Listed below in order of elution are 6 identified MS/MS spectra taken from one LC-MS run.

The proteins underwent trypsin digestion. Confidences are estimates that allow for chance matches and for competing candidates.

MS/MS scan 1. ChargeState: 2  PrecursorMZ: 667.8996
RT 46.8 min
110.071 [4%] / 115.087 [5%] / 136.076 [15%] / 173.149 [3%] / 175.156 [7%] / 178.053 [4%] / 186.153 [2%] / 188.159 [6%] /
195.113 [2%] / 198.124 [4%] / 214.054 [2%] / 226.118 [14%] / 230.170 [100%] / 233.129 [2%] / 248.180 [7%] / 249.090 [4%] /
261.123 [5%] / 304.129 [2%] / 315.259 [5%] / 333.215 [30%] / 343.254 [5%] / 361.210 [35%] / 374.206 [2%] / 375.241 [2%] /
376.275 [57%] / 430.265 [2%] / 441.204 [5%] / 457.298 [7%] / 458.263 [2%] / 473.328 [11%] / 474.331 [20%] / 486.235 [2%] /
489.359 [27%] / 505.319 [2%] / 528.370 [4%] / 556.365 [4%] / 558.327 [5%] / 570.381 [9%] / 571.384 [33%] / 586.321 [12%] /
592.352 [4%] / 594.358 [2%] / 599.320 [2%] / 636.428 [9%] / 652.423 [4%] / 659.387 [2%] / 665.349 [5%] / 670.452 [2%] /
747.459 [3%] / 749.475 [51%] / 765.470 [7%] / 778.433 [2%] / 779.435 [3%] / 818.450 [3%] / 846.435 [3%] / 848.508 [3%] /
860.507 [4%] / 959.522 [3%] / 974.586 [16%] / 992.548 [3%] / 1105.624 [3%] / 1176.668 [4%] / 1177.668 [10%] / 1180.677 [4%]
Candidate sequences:
1. [TMT6plex]-MPQPYIK[TMT6plex] | high
Ion assignments:
110.071 [4%] [?] / 115.087 [5%] [?] / 136.076 [15%] [imm(Y)] / 173.149 [3%] [?] / 175.156 [7%] [?] / 178.053 [4%] [?] / 186.153 [2%] [?] / 188.159 [6%] [?] /
195.113 [2%] [?] / 198.124 [4%] [int(PQ-CO)] / 214.054 [2%] [?] / 226.118 [14%] [int(PQ)] / 230.170 [100%] [whole tag] / 233.129 [2%] [int(PY-CO)] / 248.180 [7%] [?] / 249.090 [4%] [?] /
261.123 [5%] [int(PY)] / 304.129 [2%] [?] / 315.259 [5%] [?] / 333.215 [30%] [a1] / 343.254 [5%] [?] / 361.210 [35%] [b1] / 374.206 [2%] [int(PYI)] / 375.241 [2%] [y4++] /
376.275 [57%] [y1] / 430.265 [2%] [a2] / 441.204 [5%] [?] / 457.298 [7%] [?] / 458.263 [2%] [b2] / 473.328 [11%] [?] / 474.331 [20%] [?] / 486.235 [2%] [int(PQPY)] /
489.359 [27%] [y2] / 505.319 [2%] [?] / 528.370 [4%] [?] / 556.365 [4%] [?] / 558.327 [5%] [a3] / 570.381 [9%] [?] / 571.384 [33%] [?] / 586.321 [12%] [b3] /
592.352 [4%] [?] / 594.358 [2%] [?] / 599.320 [2%] [int(PQPYI)] / 636.428 [9%] [?] / 652.423 [4%] [y3] / 659.387 [2%] [precursor-NH3++] / 665.349 [5%] [?] / 670.452 [2%] [?] /
747.459 [3%] [?] / 749.475 [51%] [y4] / 765.470 [7%] [?] / 778.433 [2%] [?] / 779.435 [3%] [?] / 818.450 [3%] [?] / 846.435 [3%] [b5] / 848.508 [3%] [?] /
860.507 [4%] [y5-NH3] / 959.522 [3%] [b6] / 974.586 [16%] [y6] / 992.548 [3%] [?] / 1105.624 [3%] [?] / 1176.668 [4%] [?] / 1177.668 [10%] [?] / 1180.677 [4%] [?]

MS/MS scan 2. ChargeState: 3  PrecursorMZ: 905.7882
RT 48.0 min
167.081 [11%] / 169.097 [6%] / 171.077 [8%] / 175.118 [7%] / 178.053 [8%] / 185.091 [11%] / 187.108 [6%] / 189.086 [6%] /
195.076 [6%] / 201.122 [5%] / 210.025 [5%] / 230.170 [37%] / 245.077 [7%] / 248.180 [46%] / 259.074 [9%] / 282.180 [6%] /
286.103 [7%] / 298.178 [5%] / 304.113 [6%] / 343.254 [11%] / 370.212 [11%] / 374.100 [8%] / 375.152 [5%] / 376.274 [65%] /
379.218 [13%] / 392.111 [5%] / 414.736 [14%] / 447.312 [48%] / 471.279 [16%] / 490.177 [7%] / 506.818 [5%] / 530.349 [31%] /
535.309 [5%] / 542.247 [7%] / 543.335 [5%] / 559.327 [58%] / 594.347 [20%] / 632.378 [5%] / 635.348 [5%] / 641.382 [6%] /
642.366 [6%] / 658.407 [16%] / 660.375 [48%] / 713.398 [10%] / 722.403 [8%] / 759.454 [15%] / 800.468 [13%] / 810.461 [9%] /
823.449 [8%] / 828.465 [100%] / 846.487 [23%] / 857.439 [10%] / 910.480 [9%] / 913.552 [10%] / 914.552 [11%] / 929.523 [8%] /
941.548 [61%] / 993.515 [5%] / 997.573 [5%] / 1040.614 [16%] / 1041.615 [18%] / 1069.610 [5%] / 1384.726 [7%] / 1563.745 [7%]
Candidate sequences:
1. [TMT6plex]-LTDTPAIVSTDADEM[Oxidation]STQM[Oxidation]AK[TMT6plex] | high
Ion assignments:
167.081 [11%] [?] / 169.097 [6%] [int(PA)] / 171.077 [8%] [int(ST-H2O)] / 175.118 [7%] [?] / 178.053 [8%] [?] / 185.091 [11%] [?] / 187.108 [6%] [int(VS)] / 189.086 [6%] [int(ST)] /
195.076 [6%] [?] / 201.122 [5%] [?] / 210.025 [5%] [?] / 230.170 [37%] [whole tag] / 245.077 [7%] [int(DE)] / 248.180 [46%] [?] / 259.074 [9%] [?] / 282.180 [6%] [int(PAI)] /
286.103 [7%] [int(STD-H2O)] / 298.178 [5%] [?] / 304.113 [6%] [int(STD)] / 343.254 [11%] [b1] / 370.212 [11%] [?] / 374.100 [8%] [int(DEM[Oxidation]-H2O)] / 375.152 [5%] [int(STDA)] / 376.274 [65%] [y1] /
379.218 [13%] [?] / 392.111 [5%] [int(DEM[Oxidation])] / 414.736 [14%] [?] / 447.312 [48%] [y2] / 471.279 [16%] [?] / 490.177 [7%] [?] / 506.818 [5%] [?] / 530.349 [31%] [y3-CH4SO] /
535.309 [5%] [?] / 542.247 [7%] [?] / 543.335 [5%] [?] / 559.327 [58%] [b3] / 594.347 [20%] [y3] / 632.378 [5%] [a4] / 635.348 [5%] [?] / 641.382 [6%] [?] /
642.366 [6%] [b4-H2O] / 658.407 [16%] [y4-CH4SO] / 660.375 [48%] [b4] / 713.398 [10%] [?] / 722.403 [8%] [y4] / 759.454 [15%] [y5-CH4SO] / 800.468 [13%] [a6] / 810.461 [9%] [b6-H2O] /
823.449 [8%] [y5] / 828.465 [100%] [b6] / 846.487 [23%] [y6-CH4SO] / 857.439 [10%] [?] / 910.480 [9%] [y6] / 913.552 [10%] [a7] / 914.552 [11%] [a7 isotope] / 929.523 [8%] [?] /
941.548 [61%] [b7] / 993.515 [5%] [y7-CH4SO] / 997.573 [5%] [?] / 1040.614 [16%] [b8] / 1041.615 [18%] [b8 isotope] / 1069.610 [5%] [?] / 1384.726 [7%] [?] / 1563.745 [7%] [?]

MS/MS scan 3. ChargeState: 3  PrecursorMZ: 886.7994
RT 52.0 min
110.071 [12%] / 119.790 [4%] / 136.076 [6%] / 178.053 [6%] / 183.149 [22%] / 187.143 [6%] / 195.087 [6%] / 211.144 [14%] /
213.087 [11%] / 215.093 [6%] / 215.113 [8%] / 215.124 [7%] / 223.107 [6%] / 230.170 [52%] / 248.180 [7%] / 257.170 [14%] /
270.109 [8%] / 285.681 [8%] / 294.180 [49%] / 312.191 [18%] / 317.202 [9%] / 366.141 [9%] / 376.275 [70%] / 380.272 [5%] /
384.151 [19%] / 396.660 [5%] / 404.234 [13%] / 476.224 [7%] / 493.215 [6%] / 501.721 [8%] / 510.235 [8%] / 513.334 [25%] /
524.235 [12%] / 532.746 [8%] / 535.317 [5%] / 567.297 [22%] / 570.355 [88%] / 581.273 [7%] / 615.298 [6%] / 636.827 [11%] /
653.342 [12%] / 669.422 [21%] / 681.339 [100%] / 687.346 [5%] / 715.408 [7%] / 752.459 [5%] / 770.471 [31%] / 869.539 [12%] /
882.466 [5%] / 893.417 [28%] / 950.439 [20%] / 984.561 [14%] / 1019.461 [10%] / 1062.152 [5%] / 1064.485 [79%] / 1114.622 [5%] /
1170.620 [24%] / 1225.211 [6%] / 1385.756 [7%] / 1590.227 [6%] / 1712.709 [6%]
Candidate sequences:
1. [TMT6plex]-SSYNPDGNPLTIGEDVTVGHK[TMT6plex] | high
Ion assignments:
110.071 [12%] [imm(H)] / 119.790 [4%] [?] / 136.076 [6%] [imm(Y)] / 178.053 [6%] [?] / 183.149 [22%] [int(PL-CO)] / 187.143 [6%] [?] / 195.087 [6%] [int(GH)] / 211.144 [14%] [int(PL)] /
213.087 [11%] [int(PD)] / 215.093 [6%] [?] / 215.113 [8%] [?] / 215.124 [7%] [?] / 223.107 [6%] [?] / 230.170 [52%] [whole tag] / 248.180 [7%] [?] / 257.170 [14%] [y2++] /
270.109 [8%] [int(PDG)] / 285.681 [8%] [y3++] / 294.180 [49%] [int(PLT-H2O)] / 312.191 [18%] [int(PLT)] / 317.202 [9%] [b1] / 366.141 [9%] [?] / 376.275 [70%] [y1] / 380.272 [5%] [?] /
384.151 [19%] [int(NPDG)] / 396.660 [5%] [?] / 404.234 [13%] [b2] / 476.224 [7%] [?] / 493.215 [6%] [?] / 501.721 [8%] [?] / 510.235 [8%] [?] / 513.334 [25%] [y2] /
524.235 [12%] [?] / 532.746 [8%] [?] / 535.317 [5%] [?] / 567.297 [22%] [b3] / 570.355 [88%] [y3] / 581.273 [7%] [?] / 615.298 [6%] [?] / 636.827 [11%] [?] /
653.342 [12%] [a4] / 669.422 [21%] [y4] / 681.339 [100%] [b4] / 687.346 [5%] [?] / 715.408 [7%] [?] / 752.459 [5%] [y5-H2O] / 770.471 [31%] [y5] / 869.539 [12%] [y6] /
882.466 [5%] [?] / 893.417 [28%] [b6] / 950.439 [20%] [b7] / 984.561 [14%] [y7] / 1019.461 [10%] [?] / 1062.152 [5%] [?] / 1064.485 [79%] [b8] / 1114.622 [5%] [?] /
1170.620 [24%] [y9] / 1225.211 [6%] [?] / 1385.756 [7%] [?] / 1590.227 [6%] [?] / 1712.709 [6%] [?]

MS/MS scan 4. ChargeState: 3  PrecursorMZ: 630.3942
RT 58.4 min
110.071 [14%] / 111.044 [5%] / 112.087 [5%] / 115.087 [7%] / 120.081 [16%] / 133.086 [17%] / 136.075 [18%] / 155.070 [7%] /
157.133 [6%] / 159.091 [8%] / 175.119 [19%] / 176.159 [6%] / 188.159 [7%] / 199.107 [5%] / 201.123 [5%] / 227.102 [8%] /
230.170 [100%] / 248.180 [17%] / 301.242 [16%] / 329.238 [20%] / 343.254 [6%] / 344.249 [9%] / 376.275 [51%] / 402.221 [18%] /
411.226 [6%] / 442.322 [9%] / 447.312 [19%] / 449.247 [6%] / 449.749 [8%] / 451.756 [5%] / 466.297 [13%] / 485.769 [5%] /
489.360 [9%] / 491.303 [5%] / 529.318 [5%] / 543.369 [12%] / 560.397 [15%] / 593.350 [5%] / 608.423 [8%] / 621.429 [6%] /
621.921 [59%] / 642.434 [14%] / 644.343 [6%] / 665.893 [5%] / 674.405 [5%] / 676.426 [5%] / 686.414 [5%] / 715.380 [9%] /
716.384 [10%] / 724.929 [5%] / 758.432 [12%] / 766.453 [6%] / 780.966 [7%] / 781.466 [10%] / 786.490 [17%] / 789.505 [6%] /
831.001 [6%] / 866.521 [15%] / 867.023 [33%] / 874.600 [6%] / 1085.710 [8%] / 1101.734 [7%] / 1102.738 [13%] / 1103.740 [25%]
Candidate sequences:
1. [TMT6plex]-VLTVFGTRPEAIK[TMT6plex] | high
Ion assignments:
110.071 [14%] [?] / 111.044 [5%] [?] / 112.087 [5%] [imm(R-NH3)] / 115.087 [7%] [?] / 120.081 [16%] [imm(F)] / 133.086 [17%] [?] / 136.075 [18%] [?] / 155.070 [7%] [?] /
157.133 [6%] [?] / 159.091 [8%] [?] / 175.119 [19%] [?] / 176.159 [6%] [?] / 188.159 [7%] [?] / 199.107 [5%] [?] / 201.123 [5%] [?] / 227.102 [8%] [?] /
230.170 [100%] [whole tag] / 248.180 [17%] [?] / 301.242 [16%] [a1] / 329.238 [20%] [b1] / 343.254 [6%] [?] / 344.249 [9%] [?] / 376.275 [51%] [y1] / 402.221 [18%] [?] /
411.226 [6%] [?] / 442.322 [9%] [b2] / 447.312 [19%] [?] / 449.247 [6%] [?] / 449.749 [8%] [?] / 451.756 [5%] [?] / 466.297 [13%] [?] / 485.769 [5%] [?] /
489.360 [9%] [y2] / 491.303 [5%] [?] / 529.318 [5%] [?] / 543.369 [12%] [b3] / 560.397 [15%] [y3] / 593.350 [5%] [?] / 608.423 [8%] [?] / 621.429 [6%] [?] /
621.921 [59%] [?] / 642.434 [14%] [b4] / 644.343 [6%] [?] / 665.893 [5%] [?] / 674.405 [5%] [?] / 676.426 [5%] [?] / 686.414 [5%] [?] / 715.380 [9%] [?] /
716.384 [10%] [?] / 724.929 [5%] [?] / 758.432 [12%] [?] / 766.453 [6%] [?] / 780.966 [7%] [y12++] / 781.466 [10%] [y12++ isotope] / 786.490 [17%] [y5] / 789.505 [6%] [b5] /
831.001 [6%] [?] / 866.521 [15%] [?] / 867.023 [33%] [?] / 874.600 [6%] [?] / 1085.710 [8%] [?] / 1101.734 [7%] [?] / 1102.738 [13%] [?] / 1103.740 [25%] [?]

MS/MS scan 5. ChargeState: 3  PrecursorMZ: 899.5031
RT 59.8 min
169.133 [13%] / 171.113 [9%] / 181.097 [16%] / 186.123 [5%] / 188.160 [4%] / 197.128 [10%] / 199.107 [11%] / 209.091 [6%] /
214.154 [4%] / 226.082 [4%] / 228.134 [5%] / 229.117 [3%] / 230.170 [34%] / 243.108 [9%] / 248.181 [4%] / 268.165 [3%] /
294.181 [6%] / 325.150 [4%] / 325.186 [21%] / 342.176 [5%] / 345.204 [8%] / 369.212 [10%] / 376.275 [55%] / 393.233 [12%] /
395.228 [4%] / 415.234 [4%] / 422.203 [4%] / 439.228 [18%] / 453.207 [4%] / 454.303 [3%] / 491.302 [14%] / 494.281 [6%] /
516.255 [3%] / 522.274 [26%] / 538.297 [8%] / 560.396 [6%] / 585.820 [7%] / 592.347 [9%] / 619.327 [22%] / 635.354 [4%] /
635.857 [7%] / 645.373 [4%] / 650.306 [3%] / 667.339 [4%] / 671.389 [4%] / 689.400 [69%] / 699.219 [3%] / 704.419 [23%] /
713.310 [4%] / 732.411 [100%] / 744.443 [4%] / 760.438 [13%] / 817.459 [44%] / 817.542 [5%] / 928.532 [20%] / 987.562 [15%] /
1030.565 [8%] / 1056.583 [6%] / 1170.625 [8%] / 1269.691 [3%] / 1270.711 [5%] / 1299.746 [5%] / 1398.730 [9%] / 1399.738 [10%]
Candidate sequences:
1. [TMT6plex]-YEPIPVQNVEPTLGIGAPTDK[TMT6plex] | high
Ion assignments:
169.133 [13%] [int(PV-CO)] / 171.113 [9%] [int(LG)] / 181.097 [16%] [int(PT-H2O)] / 186.123 [5%] [?] / 188.160 [4%] [?] / 197.128 [10%] [int(PV)] / 199.107 [11%] [int(PT)] / 209.091 [6%] [?] /
214.154 [4%] [?] / 226.082 [4%] [?] / 228.134 [5%] [int(VQ)] / 229.117 [3%] [int(VE)] / 230.170 [34%] [whole tag] / 243.108 [9%] [int(QN)] / 248.181 [4%] [?] / 268.165 [3%] [?] /
294.181 [6%] [?] / 325.150 [4%] [?] / 325.186 [21%] [int(PVQ)] / 342.176 [5%] [int(VQN)] / 345.204 [8%] [y4++] / 369.212 [10%] [int(PTLG)] / 376.275 [55%] [y1] / 393.233 [12%] [b1] /
395.228 [4%] [?] / 415.234 [4%] [?] / 422.203 [4%] [?] / 439.228 [18%] [int(PVQN)] / 453.207 [4%] [?] / 454.303 [3%] [?] / 491.302 [14%] [y2] / 494.281 [6%] [y8++] /
516.255 [3%] [?] / 522.274 [26%] [b2] / 538.297 [8%] [int(PVQNV)] / 560.396 [6%] [?] / 585.820 [7%] [?] / 592.347 [9%] [y3] / 619.327 [22%] [b3] / 635.354 [4%] [?] /
635.857 [7%] [?] / 645.373 [4%] [?] / 650.306 [3%] [?] / 667.339 [4%] [int(PVQNVE)] / 671.389 [4%] [y4-H2O] / 689.400 [69%] [y4] / 699.219 [3%] [?] / 704.419 [23%] [a4] /
713.310 [4%] [?] / 732.411 [100%] [b4] / 744.443 [4%] [?] / 760.438 [13%] [y5] / 817.459 [44%] [y6] / 817.542 [5%] [?] / 928.532 [20%] [b6] / 987.562 [15%] [y8] /
1030.565 [8%] [?] / 1056.583 [6%] [b7] / 1170.625 [8%] [b8] / 1269.691 [3%] [b9] / 1270.711 [5%] [?] / 1299.746 [5%] [?] / 1398.730 [9%] [b10] / 1399.738 [10%] [b10 isotope]

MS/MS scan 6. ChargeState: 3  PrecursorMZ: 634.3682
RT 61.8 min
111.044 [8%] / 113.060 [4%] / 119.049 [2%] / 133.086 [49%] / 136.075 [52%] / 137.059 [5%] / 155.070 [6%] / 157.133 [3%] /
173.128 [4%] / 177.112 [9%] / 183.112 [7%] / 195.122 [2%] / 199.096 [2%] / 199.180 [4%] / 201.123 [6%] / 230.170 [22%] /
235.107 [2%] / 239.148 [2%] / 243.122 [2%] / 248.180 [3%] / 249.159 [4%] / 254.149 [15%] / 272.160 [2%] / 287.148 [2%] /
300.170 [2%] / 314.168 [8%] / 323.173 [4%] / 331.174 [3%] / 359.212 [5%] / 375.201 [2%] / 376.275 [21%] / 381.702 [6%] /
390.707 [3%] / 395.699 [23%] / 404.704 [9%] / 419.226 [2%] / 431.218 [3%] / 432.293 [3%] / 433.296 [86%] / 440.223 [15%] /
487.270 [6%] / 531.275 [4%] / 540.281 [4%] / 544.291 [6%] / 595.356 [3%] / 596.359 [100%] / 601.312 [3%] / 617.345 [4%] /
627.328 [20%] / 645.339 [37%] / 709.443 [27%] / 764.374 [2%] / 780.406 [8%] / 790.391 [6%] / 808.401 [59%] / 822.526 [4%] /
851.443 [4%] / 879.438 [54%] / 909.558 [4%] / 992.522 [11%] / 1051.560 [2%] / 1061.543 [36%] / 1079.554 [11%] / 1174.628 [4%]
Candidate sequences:
1. [TMT6plex]-EQGTYALSLIYGK[TMT6plex] | fairly high
Ion assignments:
111.044 [8%] [?] / 113.060 [4%] [?] / 119.049 [2%] [?] / 133.086 [49%] [?] / 136.075 [52%] [imm(Y)] / 137.059 [5%] [?] / 155.070 [6%] [?] / 157.133 [3%] [?] /
173.128 [4%] [int(LS-CO)] / 177.112 [9%] [?] / 183.112 [7%] [int(LS-H2O)] / 195.122 [2%] [?] / 199.096 [2%] [?] / 199.180 [4%] [?] / 201.123 [6%] [int(LS)] / 230.170 [22%] [whole tag] /
235.107 [2%] [int(YA)] / 239.148 [2%] [?] / 243.122 [2%] [?] / 248.180 [3%] [?] / 249.159 [4%] [?] / 254.149 [15%] [int(ALS-H2O)] / 272.160 [2%] [int(ALS)] / 287.148 [2%] [?] /
300.170 [2%] [?] / 314.168 [8%] [?] / 323.173 [4%] [?] / 331.174 [3%] [?] / 359.212 [5%] [b1] / 375.201 [2%] [?] / 376.275 [21%] [y1] / 381.702 [6%] [?] /
390.707 [3%] [?] / 395.699 [23%] [?] / 404.704 [9%] [?] / 419.226 [2%] [?] / 431.218 [3%] [?] / 432.293 [3%] [?] / 433.296 [86%] [y2] / 440.223 [15%] [?] /
487.270 [6%] [b2] / 531.275 [4%] [?] / 540.281 [4%] [?] / 544.291 [6%] [b3] / 595.356 [3%] [?] / 596.359 [100%] [y3] / 601.312 [3%] [?] / 617.345 [4%] [a4] /
627.328 [20%] [b4-H2O] / 645.339 [37%] [b4] / 709.443 [27%] [y4] / 764.374 [2%] [?] / 780.406 [8%] [a5] / 790.391 [6%] [b5-H2O] / 808.401 [59%] [b5] / 822.526 [4%] [y5] /
851.443 [4%] [a6] / 879.438 [54%] [b6] / 909.558 [4%] [y6] / 992.522 [11%] [b7] / 1051.560 [2%] [a8] / 1061.543 [36%] [b8-H2O] / 1079.554 [11%] [b8] / 1174.628 [4%] [b9-H2O]